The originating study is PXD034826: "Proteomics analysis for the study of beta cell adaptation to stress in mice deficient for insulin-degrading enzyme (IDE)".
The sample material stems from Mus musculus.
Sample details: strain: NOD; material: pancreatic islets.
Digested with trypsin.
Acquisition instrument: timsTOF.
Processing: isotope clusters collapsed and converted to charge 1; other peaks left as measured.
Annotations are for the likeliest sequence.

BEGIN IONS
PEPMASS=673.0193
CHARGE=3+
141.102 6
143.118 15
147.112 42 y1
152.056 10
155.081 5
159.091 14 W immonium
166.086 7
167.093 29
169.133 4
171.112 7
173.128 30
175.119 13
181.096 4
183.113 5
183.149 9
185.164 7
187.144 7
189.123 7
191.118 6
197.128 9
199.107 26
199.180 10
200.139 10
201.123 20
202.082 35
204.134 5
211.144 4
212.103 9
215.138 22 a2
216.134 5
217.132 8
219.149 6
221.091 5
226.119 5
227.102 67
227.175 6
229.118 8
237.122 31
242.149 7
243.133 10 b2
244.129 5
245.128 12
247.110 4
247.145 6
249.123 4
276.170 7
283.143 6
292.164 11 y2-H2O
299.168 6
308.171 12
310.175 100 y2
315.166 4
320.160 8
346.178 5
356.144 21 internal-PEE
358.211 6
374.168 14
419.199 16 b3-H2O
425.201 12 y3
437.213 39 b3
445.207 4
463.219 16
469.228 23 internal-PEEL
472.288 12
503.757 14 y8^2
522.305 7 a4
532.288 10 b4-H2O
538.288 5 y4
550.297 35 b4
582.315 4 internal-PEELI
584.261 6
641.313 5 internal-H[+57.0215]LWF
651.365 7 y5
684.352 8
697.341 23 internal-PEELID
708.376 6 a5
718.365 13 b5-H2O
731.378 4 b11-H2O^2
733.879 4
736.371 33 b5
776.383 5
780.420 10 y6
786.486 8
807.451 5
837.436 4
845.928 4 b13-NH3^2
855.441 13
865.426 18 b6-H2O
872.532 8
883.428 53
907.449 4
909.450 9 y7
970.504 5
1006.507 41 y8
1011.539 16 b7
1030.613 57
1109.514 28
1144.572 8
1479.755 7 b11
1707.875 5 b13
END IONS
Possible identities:
#1 EIH[+57.0215]LWFKPEELIDYK, 0.40
#2 [+57.0215]-EIHLWFKPEELIDYK, 0.30
The peaks do not settle the modification site.
Precursor neutral mass: 2016.036 Da